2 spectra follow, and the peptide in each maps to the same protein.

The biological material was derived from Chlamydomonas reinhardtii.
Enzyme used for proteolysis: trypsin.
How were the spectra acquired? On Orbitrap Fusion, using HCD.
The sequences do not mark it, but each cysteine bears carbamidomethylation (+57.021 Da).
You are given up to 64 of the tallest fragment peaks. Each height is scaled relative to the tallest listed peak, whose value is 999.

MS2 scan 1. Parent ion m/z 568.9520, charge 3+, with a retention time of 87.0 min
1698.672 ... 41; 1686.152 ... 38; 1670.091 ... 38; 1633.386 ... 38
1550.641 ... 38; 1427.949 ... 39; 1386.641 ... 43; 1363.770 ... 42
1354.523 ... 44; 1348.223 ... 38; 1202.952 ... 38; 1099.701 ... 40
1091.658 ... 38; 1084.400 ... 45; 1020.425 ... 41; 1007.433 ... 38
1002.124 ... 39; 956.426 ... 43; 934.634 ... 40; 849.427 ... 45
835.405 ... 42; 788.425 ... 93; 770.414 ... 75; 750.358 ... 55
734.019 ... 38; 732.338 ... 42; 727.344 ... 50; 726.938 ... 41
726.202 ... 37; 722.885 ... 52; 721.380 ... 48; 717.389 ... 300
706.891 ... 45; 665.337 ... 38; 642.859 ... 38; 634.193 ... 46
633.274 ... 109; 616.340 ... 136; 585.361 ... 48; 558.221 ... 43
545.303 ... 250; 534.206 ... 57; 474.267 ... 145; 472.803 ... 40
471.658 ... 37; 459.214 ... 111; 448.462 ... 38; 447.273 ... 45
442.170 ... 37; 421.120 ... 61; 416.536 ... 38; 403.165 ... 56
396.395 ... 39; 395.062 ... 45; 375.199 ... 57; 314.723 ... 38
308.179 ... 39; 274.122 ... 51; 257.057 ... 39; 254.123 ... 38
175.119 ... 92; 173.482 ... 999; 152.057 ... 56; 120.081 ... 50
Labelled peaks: y1 +R (175.119); y3 +AE (375.199); y4 +V (474.267); y5 +A (545.303); y6 +A (616.340); y7 +T (717.389); y8 +A (788.425); b2 +IC (274.122); b3 +E (403.165); b4 +M (534.206); b5 +V (633.274); b6 +V (732.338); y8-H2O (770.414); int CEM (421.120)
Suggested sequence: ICEMVVNAATAAVAER
Conf.: 0.99

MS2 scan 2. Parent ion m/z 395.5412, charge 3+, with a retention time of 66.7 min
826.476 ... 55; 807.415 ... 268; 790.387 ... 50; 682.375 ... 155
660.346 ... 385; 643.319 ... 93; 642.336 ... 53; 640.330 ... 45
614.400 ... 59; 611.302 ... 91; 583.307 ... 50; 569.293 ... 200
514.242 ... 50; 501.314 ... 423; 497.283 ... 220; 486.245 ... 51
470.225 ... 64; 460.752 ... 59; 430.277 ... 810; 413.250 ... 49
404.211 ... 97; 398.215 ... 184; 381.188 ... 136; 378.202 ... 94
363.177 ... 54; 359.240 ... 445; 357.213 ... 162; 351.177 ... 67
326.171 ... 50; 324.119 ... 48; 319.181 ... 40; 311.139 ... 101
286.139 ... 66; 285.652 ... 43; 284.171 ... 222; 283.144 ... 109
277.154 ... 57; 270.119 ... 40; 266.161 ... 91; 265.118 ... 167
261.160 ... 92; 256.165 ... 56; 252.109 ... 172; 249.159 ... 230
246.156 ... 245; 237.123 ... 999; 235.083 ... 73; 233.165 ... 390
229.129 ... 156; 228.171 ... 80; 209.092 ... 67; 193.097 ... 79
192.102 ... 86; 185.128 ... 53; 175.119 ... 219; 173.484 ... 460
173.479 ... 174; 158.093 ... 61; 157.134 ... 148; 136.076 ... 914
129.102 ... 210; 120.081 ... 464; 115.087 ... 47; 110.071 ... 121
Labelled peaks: y2 +HK (284.171); y3 +N (398.215); y4 +V (497.283); y5 +Y (660.346); y6 +F (807.415); y6++ (404.211); y7++ +L (460.752); b2 +TY (265.118); b3 +L (378.202); y1-H2O (129.102); y2-H2O (266.161); y3-NH3 (381.188); y5-NH3 (643.319); y6-NH3 (790.387); a2 (237.123); int LF-CO (233.165); int YL-CO (249.159); int NH (252.109); int LF (261.160); int YL (277.154); int FY-CO (283.144); int FY (311.139); int VNH (351.177); int YVNH (514.242); H immonium (110.071); F immonium (120.081); Y immonium (136.076)
Suggested sequence: TYLFYVNHK
Conf.: 0.99
Probable co-eluting peptide: VKEPDLAALAR (3+), giving y1 (175.119); b2 (228.171); y2 (246.156); b3 (357.213); y3 (359.240); y4 (430.277); y5 (501.314); b5 (569.293); y6 (614.400); b6 (682.375); y8 (826.476)

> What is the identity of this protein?
Glucosamine/galactosamine-6-phosphate isomerase domain-containing protein (CHLRE_08g370650v5, A0A2K3DH97).

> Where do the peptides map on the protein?
ICEMVVNAATAAVAER (94-109), TYLFYVNHK (139-147).

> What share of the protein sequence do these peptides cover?
covered=25; length=345 residues; coverage=7%